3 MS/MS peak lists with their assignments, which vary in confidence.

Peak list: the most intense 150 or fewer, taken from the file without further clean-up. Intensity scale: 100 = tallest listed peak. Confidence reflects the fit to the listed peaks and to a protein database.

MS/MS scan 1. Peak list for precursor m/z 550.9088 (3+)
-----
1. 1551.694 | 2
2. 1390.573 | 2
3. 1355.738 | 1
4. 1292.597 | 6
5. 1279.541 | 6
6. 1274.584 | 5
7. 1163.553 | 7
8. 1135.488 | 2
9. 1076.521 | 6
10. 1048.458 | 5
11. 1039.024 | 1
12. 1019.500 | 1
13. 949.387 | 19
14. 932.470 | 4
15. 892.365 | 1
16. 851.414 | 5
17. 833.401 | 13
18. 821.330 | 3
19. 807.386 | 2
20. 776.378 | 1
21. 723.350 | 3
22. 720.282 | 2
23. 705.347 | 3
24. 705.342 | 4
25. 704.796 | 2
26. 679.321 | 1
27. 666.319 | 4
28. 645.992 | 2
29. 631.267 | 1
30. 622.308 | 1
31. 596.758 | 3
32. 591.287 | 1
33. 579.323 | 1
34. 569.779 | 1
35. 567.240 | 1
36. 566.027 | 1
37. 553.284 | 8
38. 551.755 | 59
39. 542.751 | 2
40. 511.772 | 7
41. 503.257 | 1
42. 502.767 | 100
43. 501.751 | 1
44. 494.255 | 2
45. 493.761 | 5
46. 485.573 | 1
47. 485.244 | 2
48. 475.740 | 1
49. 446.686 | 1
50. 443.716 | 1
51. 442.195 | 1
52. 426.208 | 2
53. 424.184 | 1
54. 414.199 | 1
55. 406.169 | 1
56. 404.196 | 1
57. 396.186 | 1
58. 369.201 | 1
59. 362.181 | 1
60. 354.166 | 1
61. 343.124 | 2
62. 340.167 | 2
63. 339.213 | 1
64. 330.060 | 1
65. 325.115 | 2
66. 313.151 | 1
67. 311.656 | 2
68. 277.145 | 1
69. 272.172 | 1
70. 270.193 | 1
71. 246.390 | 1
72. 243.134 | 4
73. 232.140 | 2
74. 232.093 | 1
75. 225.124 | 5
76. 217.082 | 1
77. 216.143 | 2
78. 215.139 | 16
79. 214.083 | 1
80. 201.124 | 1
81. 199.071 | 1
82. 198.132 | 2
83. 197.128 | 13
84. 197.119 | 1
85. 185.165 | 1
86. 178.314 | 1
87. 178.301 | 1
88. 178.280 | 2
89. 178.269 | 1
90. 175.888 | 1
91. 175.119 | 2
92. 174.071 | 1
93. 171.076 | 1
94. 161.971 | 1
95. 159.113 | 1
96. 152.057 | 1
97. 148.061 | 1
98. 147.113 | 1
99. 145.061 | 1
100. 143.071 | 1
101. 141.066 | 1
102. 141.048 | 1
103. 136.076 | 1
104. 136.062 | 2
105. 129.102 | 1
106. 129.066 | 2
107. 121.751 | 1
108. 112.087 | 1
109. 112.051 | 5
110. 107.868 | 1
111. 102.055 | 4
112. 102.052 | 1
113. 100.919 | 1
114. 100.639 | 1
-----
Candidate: EIESGSVGATS[Phospho]PSHGR (99%)
Monoisotopic mass: 1649.7046 Da | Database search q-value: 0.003 | Protein match: SWI/SNF complex subunit SMARCC2 (A0A913YAN3) | Taxon: Exaiptasia diaphana | Termini: one end was not made by the enzyme
Peak annotations: a1 = 102.055, R-NH3 immonium = 112.087, y1 = 175.119, internal SGS-H2O = 214.083, a2 = 215.139, a2 isotope = 216.143, b2-H2O = 225.124, internal SGS = 232.093, y2 = 232.140, b2 = 243.134, y5++ = 277.145, y6-H3PO4++ = 311.656, b3-H2O = 354.166, y7-H3PO4++ = 362.181, y3 = 369.201, y9-H3PO4++ = 426.208, y8++ = 446.686, y10-H3PO4++ = 475.740, y5 = 553.284, y13-H3PO4++ = 591.287, y12++ = 596.758, y6-H3PO4 = 622.308, y13-H2O++ = 631.267, y14++ = 704.796, y6 = 720.282, y7-H3PO4 = 723.350, y7 = 821.330, y9-H3PO4 = 851.414, y8 = 892.365, y9 = 949.387, y10 = 1048.458, y11 = 1135.488, y13 = 1279.541, y14-H2O = 1390.573

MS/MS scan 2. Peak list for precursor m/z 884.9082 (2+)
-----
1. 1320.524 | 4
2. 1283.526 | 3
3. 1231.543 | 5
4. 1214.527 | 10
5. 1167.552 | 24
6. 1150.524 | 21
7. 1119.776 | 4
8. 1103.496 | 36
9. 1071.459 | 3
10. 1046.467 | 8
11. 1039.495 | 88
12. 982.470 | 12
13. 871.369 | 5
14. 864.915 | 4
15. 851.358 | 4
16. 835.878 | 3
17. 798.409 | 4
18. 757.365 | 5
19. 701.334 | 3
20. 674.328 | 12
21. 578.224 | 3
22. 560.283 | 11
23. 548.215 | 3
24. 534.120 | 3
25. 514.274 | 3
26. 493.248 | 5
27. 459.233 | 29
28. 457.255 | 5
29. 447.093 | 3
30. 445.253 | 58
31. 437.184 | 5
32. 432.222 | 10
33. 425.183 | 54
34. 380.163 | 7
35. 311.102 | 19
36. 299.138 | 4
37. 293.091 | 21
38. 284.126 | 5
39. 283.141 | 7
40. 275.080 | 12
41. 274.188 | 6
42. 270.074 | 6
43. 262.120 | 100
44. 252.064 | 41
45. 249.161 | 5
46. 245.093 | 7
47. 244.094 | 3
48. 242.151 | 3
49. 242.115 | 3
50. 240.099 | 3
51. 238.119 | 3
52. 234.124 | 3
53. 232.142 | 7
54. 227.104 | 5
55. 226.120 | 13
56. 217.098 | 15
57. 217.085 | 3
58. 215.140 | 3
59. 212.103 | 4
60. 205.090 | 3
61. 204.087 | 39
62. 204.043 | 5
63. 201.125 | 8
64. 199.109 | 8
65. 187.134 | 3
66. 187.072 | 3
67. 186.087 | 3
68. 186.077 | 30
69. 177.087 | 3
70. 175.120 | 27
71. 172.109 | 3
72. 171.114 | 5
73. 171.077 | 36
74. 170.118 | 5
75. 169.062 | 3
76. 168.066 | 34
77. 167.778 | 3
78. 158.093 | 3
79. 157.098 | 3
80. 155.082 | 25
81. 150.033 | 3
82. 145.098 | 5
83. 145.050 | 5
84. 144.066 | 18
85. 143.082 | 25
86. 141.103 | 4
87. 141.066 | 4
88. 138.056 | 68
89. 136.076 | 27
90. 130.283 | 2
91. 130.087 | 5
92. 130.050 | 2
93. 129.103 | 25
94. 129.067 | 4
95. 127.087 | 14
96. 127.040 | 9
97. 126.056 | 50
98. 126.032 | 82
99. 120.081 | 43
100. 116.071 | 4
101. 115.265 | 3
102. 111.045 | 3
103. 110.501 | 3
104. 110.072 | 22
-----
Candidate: FNYLQGPQM[Oxidation]NN[Deamidated]GNVR (85%); else FNYLQGP[Oxidation]QMNN[Deamidated]GNVR (10%)
Monoisotopic mass: 1767.7999 Da | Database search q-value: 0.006 | Protein match: Uncharacterized protein (A0A913YGY0) | Taxon: Exaiptasia diaphana
Peak annotations for the leading candidate: F immonium = 120.081, Y immonium = 136.076, y1-NH3 = 158.093, y1 = 175.120, a2 = 234.124, b2-NH3 = 245.093, b2 = 262.120, y2 = 274.188, internal QGP = 283.141, b3 = 425.183, y4 = 445.253, y5 = 560.283, y6 = 674.328, y7-CH4SO = 757.365, y9-CH4SO = 982.470, y10-CH4SO = 1039.495, y9 = 1046.467, y10 = 1103.496, y11-CH4SO = 1167.552, y11-NH3 = 1214.527, y11 = 1231.543

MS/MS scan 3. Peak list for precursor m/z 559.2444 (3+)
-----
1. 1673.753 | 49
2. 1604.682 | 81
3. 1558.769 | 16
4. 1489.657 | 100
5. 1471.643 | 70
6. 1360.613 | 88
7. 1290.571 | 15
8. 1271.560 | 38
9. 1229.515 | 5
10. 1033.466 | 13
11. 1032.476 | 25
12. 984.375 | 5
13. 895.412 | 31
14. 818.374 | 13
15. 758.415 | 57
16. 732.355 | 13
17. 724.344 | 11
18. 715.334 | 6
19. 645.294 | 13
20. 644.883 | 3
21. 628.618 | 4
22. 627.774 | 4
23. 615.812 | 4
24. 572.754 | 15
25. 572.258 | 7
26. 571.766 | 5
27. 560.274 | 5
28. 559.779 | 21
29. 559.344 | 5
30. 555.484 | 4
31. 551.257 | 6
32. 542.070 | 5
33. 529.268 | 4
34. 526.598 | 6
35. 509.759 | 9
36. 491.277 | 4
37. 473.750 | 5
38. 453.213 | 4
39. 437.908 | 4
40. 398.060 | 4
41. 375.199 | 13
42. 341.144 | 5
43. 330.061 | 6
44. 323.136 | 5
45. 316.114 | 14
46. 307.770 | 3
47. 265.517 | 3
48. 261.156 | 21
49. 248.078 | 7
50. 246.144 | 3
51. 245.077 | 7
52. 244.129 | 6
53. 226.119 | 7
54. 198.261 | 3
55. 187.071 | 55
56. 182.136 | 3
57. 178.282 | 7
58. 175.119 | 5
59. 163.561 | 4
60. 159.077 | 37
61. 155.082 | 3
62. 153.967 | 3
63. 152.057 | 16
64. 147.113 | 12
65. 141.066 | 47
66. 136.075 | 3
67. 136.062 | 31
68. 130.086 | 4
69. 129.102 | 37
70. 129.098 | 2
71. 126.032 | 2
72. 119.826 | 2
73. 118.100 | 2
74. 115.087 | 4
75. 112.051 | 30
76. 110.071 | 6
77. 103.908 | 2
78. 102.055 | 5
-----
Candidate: ADEAQ[Deamidated]QHYDEINNK (70%); else ADEAQQ[Deamidated]HYDEINNK (30%)
Protein match: Tropomyosin (A0A913Y901) | Taxon: Exaiptasia diaphana
Peak annotations for the leading candidate: E immonium = 102.055, H immonium = 110.071, y1-H2O = 129.102, y1-NH3 = 130.086, Y immonium = 136.075, y1 = 147.113, a2 = 159.077, b2 = 187.071, y2-NH3 = 244.129, internal DE = 245.077, y2 = 261.156, b3 = 316.114, y3 = 375.199, y9-H2O++ = 571.766, y9-NH3++ = 572.258, y10++ = 645.294, y6 = 732.355, y7 = 895.412, y8 = 1032.476, y10-H2O = 1271.560, y11 = 1360.613, y12-H2O = 1471.643, y12 = 1489.657, y13 = 1604.682

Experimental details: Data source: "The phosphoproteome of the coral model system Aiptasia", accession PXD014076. Sample from Exaiptasia diaphana. Enzyme: trypsin. Fragment peaks have been charge-reduced to 1+ wherever their charge could be determined.